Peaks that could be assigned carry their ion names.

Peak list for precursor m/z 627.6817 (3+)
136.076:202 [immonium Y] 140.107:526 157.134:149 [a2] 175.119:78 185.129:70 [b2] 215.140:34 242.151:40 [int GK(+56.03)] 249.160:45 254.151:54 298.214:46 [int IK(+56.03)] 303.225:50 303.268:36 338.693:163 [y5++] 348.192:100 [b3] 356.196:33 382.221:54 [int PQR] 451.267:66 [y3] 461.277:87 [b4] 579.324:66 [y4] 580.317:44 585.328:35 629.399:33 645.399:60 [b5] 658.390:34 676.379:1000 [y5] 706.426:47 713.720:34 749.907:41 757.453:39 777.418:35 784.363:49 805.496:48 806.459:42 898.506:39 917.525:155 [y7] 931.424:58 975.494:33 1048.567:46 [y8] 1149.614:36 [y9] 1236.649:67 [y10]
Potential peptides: {"ALYIK(+56.03)STMGK(+56.03)PQRLY": 0.90}
PTMs: propionylation on K5 and propionylation on K10
Mass error: +0.1 ppm
Bonds covered: 10 of 14
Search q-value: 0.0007
Protein match: Large ribosomal subunit protein uL1 (RPL10A, P62906)
Protein positions: 203-217
Taxon: Homo sapiens
Precursor neutral mass: 1880.023 Da
Order not fixed by the main ion series: A1-L2, G9-K10, R13-Y15

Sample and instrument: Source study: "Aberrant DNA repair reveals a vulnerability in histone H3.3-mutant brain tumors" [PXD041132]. Sample source (organism): Homo sapiens. Sample conditions: strain: U2OS; material: cells (histone gel bands from total extract). The protease here was trypsin. Instrument: Q Exactive HF (fragmentation by HCD).